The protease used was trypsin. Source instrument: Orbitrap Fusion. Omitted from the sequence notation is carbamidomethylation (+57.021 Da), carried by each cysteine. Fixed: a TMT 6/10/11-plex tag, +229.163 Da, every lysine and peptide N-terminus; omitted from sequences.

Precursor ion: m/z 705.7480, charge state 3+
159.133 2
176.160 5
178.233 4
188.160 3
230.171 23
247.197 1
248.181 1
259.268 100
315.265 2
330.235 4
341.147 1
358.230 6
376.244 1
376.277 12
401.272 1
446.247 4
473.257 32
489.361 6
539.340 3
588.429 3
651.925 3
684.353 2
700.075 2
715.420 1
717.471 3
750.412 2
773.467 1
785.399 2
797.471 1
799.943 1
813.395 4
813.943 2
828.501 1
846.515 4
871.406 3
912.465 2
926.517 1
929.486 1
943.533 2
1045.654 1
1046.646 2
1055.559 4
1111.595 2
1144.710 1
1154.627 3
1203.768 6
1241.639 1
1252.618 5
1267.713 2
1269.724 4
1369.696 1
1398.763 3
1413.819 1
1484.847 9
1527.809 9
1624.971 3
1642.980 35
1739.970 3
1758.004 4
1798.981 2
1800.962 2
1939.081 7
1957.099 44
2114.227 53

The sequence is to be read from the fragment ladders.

The precursor ion (m/z 705.7480, charge 3+) has a neutral mass of 2114.222 Da.

The y ions, taken from the C-terminus, build up from water plus a proton (19.018):
y1 376.277: +357.259 = K(+229.16)
y2 489.361: +113.084 = L/I
y3 588.429: +99.068 = V
y4 717.471: +129.042 = E
y5 846.515: +129.044 = E
y6 1203.768: +357.253 = K(+229.16)
y? 1642.980: +439.212 = a gap of unknown composition
y? 1758.004: +115.024 = D
Spacing between the final y ion and MH+: 357.23 = Q with the terminal +229.16

b series | from N-terminus | start H+ (1.007):
b1 358.230: +357.223 = Q with the terminal +229.16
b2 473.257: +115.027 = D
b4 684.353: +211.096 = tentatively N + P, order unknown
b5 813.395: +129.042 = E
b6 912.465: +99.070 = V
b7 1269.724: +357.259 = K(+229.16)
b8 1398.763: +129.039 = E
b9 1527.809: +129.046 = E
b11 1739.970: +212.161 = tentatively L/I + V, order unknown
(MH+ - H2O) less the final b ion: 357.25 = K(+229.16)

Partial sequence: QD[gap 211.096]EVKEEVLK. L = Leu or Ile.

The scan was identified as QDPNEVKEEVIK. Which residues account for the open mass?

Gap 211.096 -> PN (211.096)
The peptide's calculated mass is 2114.219 Da.

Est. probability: 99%
Assigned peaks: {"y1": 376.277, "y2": 489.361, "y3": 588.429, "y4": 717.471, "y5": 846.515, "y6": 1203.768, "y7^2": 651.925, "y9^2": 773.467, "y10": 1642.980, "y11": 1758.004, "b1": 358.230, "b2": 473.257, "b4": 684.353, "b5": 813.395, "b6": 912.465, "b7": 1269.724, "b8": 1398.763, "b9": 1527.809, "b10^2": 813.943, "b11": 1739.970, "y5-18": 828.501, "y10-18": 1624.971, "a1": 330.235, "a5": 785.399, "p-17^3": 700.075, "internal PNE": 341.147, "internal EVKE": 715.420, "internal PNEVK": 797.471, "internal PNEVKE": 926.517, "intact tag": 230.171}